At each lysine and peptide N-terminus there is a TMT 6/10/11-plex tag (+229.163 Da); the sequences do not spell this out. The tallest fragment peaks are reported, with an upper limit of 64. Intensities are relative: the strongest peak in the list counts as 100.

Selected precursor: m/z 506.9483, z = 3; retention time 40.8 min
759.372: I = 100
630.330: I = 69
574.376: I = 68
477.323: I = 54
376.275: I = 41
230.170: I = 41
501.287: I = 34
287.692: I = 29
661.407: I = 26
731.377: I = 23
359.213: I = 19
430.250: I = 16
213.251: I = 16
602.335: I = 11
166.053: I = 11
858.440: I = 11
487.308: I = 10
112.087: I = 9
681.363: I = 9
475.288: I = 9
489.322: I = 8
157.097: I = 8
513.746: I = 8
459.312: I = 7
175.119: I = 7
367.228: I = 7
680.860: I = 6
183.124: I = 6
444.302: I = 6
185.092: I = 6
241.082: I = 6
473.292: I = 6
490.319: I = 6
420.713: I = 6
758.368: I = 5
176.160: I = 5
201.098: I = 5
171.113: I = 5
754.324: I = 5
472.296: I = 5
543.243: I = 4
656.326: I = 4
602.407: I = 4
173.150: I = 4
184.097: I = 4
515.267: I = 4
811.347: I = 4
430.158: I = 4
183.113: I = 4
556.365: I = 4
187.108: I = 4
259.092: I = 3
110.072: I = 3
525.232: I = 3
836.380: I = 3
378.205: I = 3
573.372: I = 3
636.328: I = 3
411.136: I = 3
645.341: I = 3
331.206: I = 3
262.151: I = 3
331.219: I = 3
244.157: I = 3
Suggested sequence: EAAEEVSPTK (very strong)
Modified residues: only the fixed ones; Chemical formula: C60[13C]8H113N13[15N]2O23; Calculated monoisotopic mass: 1517.8343 Da; Precursor mass error: -7.4 ppm; Intensity explained: 73%; Bonds covered: 9 of 9; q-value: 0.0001; Observed mass: 1517.823 Da; Order not fixed by the main ion series: none
Peak identities:
759.372: I = 100 b5
630.330: I = 69 b4
574.376: I = 68 y3
477.323: I = 54 y2
376.275: I = 41 y1
230.170: I = 41 cleaved tag
501.287: I = 34 b3
287.692: I = 29 y3²⁺
661.407: I = 26 y4
731.377: I = 23 a5
359.213: I = 19 b1
430.250: I = 16 b2
213.251: I = 16 unknown
602.335: I = 11 a4
166.053: I = 11 unknown
858.440: I = 11 b6
487.308: I = 10 unknown
112.087: I = 9 unknown
681.363: I = 9 unknown
475.288: I = 9 unknown
489.322: I = 8 unknown
157.097: I = 8 internal-SP-CO
513.746: I = 8 unknown
459.312: I = 7 y2-H2O
175.119: I = 7 unknown
367.228: I = 7 unknown
680.860: I = 6 unknown
183.124: I = 6 unknown
444.302: I = 6 unknown
185.092: I = 6 internal-SP
241.082: I = 6 internal-EE-H2O
473.292: I = 6 a3
490.319: I = 6 unknown
420.713: I = 6 unknown
758.368: I = 5 unknown
176.160: I = 5 unknown
201.098: I = 5 unknown
171.113: I = 5 unknown
754.324: I = 5 unknown
472.296: I = 5 unknown
543.243: I = 4 unknown
656.326: I = 4 unknown
602.407: I = 4 unknown
173.150: I = 4 unknown
184.097: I = 4 unknown
515.267: I = 4 unknown
811.347: I = 4 unknown
430.158: I = 4 unknown
183.113: I = 4 unknown
556.365: I = 4 y3-H2O
187.108: I = 4 internal-VS
259.092: I = 3 internal-EE
110.072: I = 3 unknown
525.232: I = 3 unknown
836.380: I = 3 unknown
378.205: I = 3 unknown
573.372: I = 3 unknown
636.328: I = 3 unknown
411.136: I = 3 unknown
645.341: I = 3 unknown
331.206: I = 3 y4²⁺
262.151: I = 3 unknown
331.219: I = 3 a1
244.157: I = 3 unknown

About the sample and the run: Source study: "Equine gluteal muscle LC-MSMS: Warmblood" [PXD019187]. The sample originates from Equus caballus. The sample: strain: Warmblood; material: gluteus medius muscle; mixed groups: myofibrillar myopathy and control horses in one TMT10 set; extract: RIPA buffer protein extract, tryptic peptides. The protease here was trypsin. Acquisition was done on Q Exactive HF.